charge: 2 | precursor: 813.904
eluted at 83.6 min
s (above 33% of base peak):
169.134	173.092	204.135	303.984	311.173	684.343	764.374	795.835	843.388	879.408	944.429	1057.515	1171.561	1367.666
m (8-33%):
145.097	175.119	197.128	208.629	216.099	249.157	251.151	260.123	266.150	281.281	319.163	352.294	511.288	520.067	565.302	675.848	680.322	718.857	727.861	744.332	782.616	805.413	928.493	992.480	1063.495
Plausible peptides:
  TASPVNLTYDVFDGK 0.99
PTMs: none | Chemical formula: C73H111N17O25 | Theoretical neutral mass: 1625.7937 Da | Intensity explained: 55% | Backbone bonds with an ion: 10 of 14 | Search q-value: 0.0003 | Source protein: sn-1-specific diacylglycerol lipase ABHD11 (abhd11, Q6DRD9) | Residues: 50-64 | Taxon: Danio rerio
Peak identities: {"a2": 145.10, "internal PV-CO": 169.13, "b2": 173.09, "internal PV": 197.13, "y2": 204.14, "b3": 260.12, "internal PVN": 311.17, "y3": 319.16, "y5": 565.30, "y6": 680.32, "y12 2+": 684.34, "y13-H2O 2+": 718.86, "y13 2+": 727.86, "y7": 843.39, "y8": 944.43, "y9": 1057.52, "y10": 1171.56, "y12": 1367.67}

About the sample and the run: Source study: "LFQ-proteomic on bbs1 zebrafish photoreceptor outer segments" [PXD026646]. Material from Danio rerio was analysed. The sample: material: photoreceptor outer segments (retina); genotype: wild type sibling; time: adult, 5 months; extract: sucrose gradient enriched outer segments. Proteins were subjected to digestion with trypsin. How were the spectra acquired? On Q Exactive HF, using HCD.